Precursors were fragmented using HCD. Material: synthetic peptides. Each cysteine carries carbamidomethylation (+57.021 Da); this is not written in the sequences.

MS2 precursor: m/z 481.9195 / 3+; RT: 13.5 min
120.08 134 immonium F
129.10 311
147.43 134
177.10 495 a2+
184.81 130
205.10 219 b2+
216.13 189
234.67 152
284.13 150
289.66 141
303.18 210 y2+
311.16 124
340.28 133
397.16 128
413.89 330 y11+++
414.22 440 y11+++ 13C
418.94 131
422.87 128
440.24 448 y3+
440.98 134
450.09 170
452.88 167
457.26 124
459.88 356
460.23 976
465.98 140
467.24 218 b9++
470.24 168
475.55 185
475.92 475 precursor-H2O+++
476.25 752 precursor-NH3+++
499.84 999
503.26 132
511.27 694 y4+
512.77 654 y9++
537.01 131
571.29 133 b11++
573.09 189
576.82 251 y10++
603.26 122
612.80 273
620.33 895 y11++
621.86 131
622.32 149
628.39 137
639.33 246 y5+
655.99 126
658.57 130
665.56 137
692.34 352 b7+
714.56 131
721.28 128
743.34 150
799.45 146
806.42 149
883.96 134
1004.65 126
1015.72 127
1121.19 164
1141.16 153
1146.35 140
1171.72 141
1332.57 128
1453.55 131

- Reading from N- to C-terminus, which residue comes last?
  R (arginine).

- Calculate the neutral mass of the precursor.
  It comes to 1442.737 Da, via (m/z − 1.00728) × 3.

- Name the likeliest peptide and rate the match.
  GFSKASNLQAHQR
Confidence: confident, 99%